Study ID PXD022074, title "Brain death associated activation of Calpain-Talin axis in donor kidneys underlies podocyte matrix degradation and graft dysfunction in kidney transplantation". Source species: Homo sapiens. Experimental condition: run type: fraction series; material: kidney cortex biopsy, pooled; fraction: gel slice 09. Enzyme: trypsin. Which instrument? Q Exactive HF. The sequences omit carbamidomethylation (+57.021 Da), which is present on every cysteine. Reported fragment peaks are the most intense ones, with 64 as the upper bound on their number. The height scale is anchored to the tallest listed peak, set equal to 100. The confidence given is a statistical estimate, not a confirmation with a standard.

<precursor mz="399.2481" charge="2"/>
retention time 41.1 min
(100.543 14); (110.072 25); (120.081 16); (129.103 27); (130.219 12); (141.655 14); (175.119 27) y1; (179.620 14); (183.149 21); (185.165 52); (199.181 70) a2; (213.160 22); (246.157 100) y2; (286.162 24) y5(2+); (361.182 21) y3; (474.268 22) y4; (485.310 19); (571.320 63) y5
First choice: LLPLDAR [99%]
Modified residues: none; Precursor error: +1.2 ppm; Cleavages seen: 5 of 6; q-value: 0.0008; Taxon: Homo sapiens; Neutral mass: 796.482 Da